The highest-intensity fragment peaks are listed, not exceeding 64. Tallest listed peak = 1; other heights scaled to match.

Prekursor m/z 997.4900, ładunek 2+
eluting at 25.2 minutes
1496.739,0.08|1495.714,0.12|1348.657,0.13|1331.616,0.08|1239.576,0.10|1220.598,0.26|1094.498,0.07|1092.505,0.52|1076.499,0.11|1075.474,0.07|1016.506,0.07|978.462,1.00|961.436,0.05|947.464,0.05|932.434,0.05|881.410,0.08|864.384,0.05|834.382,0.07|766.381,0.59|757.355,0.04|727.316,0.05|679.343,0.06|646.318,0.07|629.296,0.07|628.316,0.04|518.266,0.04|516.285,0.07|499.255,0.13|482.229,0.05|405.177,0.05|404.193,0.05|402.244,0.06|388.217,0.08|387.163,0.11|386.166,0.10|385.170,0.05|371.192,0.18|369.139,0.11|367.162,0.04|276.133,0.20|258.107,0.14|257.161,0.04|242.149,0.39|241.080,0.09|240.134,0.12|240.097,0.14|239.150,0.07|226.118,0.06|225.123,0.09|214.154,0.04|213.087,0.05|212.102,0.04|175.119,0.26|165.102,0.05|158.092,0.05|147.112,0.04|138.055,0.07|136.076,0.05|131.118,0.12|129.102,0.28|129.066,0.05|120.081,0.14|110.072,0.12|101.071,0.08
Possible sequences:
#1 IQEQFQKNPDSYNGAVR 99%
Mods: none
Elemental formula: C86H132N26O29
Explained intensity: 73%
Cleavages seen: 12 of 16
Source protein: NudC domain-containing protein 3 (NUDCD3, Q8IVD9)
Taxon: Homo sapiens
Residues the ladder does not order: I1-Q2, S11-Y12, G14-V16
Ions assigned: 175.12 (y1) | 402.24 (y4) | 516.29 (y5) | 766.38 (y7) | 881.41 (y8) | 978.46 (y9) | 1092.51 (y10) | 1220.60 (y11) | 1348.66 (y12) | 1495.71 (y13) | 242.15 (b2) | 371.19 (b3) | 499.26 (b4) | 646.32 (b5) | 1016.51 (b8) | 158.09 (y1-NH3) | 257.16 (y2-NH3) | 864.38 (y8-NH3) | 961.44 (y9-NH3) | 1075.47 (y10-NH3) | 932.43 (y16-NH3²⁺) | 225.12 (b2-NH3) | 629.30 (b5-NH3) | 757.36 (b6-NH3) | 214.15 (a2) | 129.07 (int GA) | 212.10 (int NP) | 213.09 (int PD) | 240.10 (int QE-H2O) | 258.11 (int QE) | 276.13 (int QF) | 386.17 (int QEQ) | 387.16 (int EQF-H2O) | 404.19 (int QFQ) | 405.18 (int EQF) | 101.07 (imm Q) | 120.08 (imm F) | 136.08 (imm Y)

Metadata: The specimen is from Homo sapiens. Sample details: strain: ZR-75-1; material: cultured breast cancer cells; health: breast carcinoma cell line; method: label-free LC-MS/MS, Q Exactive. Digestion was done with trypsin. Fragmentation method: HCD.